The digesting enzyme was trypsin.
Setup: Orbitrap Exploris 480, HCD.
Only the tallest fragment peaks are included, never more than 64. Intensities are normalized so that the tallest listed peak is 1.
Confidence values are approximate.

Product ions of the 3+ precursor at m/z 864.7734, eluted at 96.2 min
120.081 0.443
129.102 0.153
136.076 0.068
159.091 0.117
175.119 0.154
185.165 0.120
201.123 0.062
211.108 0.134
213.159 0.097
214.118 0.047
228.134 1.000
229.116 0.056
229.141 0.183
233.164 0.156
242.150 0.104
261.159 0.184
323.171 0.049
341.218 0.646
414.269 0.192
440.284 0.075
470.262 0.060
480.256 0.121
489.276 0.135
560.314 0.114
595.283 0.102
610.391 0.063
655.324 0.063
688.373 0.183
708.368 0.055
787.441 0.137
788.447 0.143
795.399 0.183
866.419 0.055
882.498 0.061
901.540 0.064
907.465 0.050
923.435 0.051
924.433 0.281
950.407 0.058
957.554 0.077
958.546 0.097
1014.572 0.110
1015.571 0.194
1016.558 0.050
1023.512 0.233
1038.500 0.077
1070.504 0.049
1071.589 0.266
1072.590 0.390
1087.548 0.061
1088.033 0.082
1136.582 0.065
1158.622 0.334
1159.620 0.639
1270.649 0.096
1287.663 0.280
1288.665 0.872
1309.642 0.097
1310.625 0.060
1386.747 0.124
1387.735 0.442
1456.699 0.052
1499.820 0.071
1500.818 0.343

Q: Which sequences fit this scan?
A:
* FLVGFTNKGTEDFIVESLDASFR (99%)

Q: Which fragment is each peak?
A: immonium F 120.081, y(1) 175.119, a(2) 233.164, b(2) 261.159, y(4) 480.256, y(5) 595.283, b(12)++ 655.324, y(6) 708.368, y(7) 795.399, y(8) 924.433, y(9) 1023.512, b(12) 1309.642, b(13) 1456.699